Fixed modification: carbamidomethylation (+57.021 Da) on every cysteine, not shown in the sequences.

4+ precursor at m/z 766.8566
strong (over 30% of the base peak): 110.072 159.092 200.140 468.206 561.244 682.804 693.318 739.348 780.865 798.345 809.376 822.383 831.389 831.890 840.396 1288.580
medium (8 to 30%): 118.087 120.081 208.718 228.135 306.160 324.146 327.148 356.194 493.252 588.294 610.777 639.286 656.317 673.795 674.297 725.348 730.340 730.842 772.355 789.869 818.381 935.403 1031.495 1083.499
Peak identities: 780.87 b13-H2O++, 110.07 imm. H, 831.89 b14-NH3++, 831.39 b14-H2O++, 682.80 b11++, 159.09 imm. W, 200.14 a2, 840.40 b14++, 693.32 y11++, 739.35 b12++, 1288.58 y10, 120.08 imm. F, 588.29 y4, 639.29 b10++, 730.84 b12-H2O++ isotope, 730.34 b12-H2O++, 228.14 b2, 324.15 int(HW), 1031.50 y8, 789.87 b13++, 674.30 b11-NH3++, 118.09 y1, 1083.50 b8, 493.25 b4, 673.80 b11-H2O++, 610.78 b9++, 356.19 b3, 656.32 b5
Interpretation: NLQHYYTYHGSLTTPPCTENVHWFV
Assignment confidence: 99%
Mods: only the fixed ones
Formula: C141H194N36O40S
Share of listed intensity explained: 72%
Bonds covered: 15 of 24
Observed mass: 3063.397 Da
Residues the ladder does not order: N1-L2, Y6-Y8, P16-C17, T18-V21, H22-F24

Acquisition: This sample is of Homo sapiens origin. Sample conditions: material: stimulated saliva; extract: LysC and trypsin digest; method: nano-LC C18 reversed phase, Q Exactive HF, top12 DDA HCD. The fragmentation method was HCD.